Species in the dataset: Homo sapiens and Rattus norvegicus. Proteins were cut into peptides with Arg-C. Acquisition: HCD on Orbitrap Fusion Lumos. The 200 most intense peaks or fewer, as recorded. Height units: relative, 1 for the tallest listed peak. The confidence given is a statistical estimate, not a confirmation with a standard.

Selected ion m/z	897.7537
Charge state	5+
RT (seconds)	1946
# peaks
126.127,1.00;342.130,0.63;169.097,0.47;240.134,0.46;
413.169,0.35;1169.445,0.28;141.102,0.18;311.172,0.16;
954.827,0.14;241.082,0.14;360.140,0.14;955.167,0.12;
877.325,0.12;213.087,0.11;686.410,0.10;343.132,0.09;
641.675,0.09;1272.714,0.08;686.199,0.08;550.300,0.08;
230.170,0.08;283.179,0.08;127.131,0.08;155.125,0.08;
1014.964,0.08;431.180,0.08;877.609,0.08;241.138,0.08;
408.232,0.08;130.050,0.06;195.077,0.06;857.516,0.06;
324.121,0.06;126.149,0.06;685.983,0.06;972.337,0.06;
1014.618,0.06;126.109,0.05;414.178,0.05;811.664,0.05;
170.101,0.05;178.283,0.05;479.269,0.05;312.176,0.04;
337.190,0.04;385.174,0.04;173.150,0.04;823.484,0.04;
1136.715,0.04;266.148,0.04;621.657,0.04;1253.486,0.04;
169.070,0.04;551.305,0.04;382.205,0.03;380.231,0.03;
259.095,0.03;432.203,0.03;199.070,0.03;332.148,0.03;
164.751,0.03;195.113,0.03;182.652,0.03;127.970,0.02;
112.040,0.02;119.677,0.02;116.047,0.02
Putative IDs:
1. [+42.0106]-SETAPAAPAAAPPAEK[+229.1629]APVK[+229.1629]K[+229.1629]K[+229.1629]AAK[+229.1629]K[+229.1629]AGGTPR (uncertain)
Precursor neutral mass: 4483.732 Da
Fragment annotation: tag reporter 126.127 | tag reporter 127.131 | tag ion 230.170 | int(APA) 240.134 | b2-H2O 241.082 | int(APA) iso1 241.138 | b2 259.095 | int(APP) 266.148 | int(APAA) 311.172 | int(APAA) iso1 312.176 | a3 332.148 | b3-H2O 342.130 | b3-H2O iso1 343.132 | b3 360.140 | b4-H2O 413.169 | b4 431.180 | int(PPAEK[+229.1629]A) 823.484